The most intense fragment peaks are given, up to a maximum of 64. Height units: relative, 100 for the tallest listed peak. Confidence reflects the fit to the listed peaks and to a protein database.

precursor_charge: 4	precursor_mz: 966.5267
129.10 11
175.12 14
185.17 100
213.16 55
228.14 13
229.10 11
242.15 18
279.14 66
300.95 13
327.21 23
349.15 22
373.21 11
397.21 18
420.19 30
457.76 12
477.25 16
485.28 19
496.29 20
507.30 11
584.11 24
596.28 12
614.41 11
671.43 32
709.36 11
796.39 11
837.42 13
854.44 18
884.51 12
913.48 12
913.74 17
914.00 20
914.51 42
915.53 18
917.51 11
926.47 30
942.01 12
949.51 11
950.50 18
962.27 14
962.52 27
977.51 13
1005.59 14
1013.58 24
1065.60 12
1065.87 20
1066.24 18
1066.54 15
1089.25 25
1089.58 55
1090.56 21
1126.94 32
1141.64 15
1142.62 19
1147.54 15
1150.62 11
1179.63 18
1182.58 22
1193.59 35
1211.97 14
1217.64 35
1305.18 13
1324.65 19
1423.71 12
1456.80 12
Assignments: 175.12: y1; 185.17: a2; 213.16: b2; 228.14: int LN; 242.15: int IQ; 327.21: b3; 397.21: b4-NH3; 457.76: y8++; 485.28: b5; 507.30: y9++; 614.41: y5; 671.43: y6; 884.51: y16++; 913.48: y33++++; 913.74: y33++++ M+1; 914.00: y33++++ M+2; 914.51: y8; 962.27: prec-NH3++++; 962.52: prec-NH3++++ M+1; 1005.59: y18++; 1013.58: y9; 1089.25: y29+++; 1089.58: y29+++ M+1; 1126.94: y30+++; 1141.64: y10; 1150.62: y31+++; 1179.63: y32+++; 1217.64: y33+++; 1305.18: b24++; 1456.80: y13
Hits:
- VLNSAIANAEHNYDLDINKLVVSDIQVNEGPTLKR (confidence 90%)
Formula: C168H276N48O56; Theoretical neutral mass: 3862.0225 Da; Cleavages seen: 15 of 34; From protein: Large ribosomal subunit protein uL22 (rplV, A0A1D2LCI4); Protein's organism: Brochothrix thermosphacta; Observed mass: 3862.078 Da

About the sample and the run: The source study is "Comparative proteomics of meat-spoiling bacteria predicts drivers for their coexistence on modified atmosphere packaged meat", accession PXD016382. Sample details: material: bacterial cells; medium: meat simulation medium; time: exponential growth phase. Protease: trypsin. Spectra were recorded on Q Exactive HF-X using HCD fragmentation.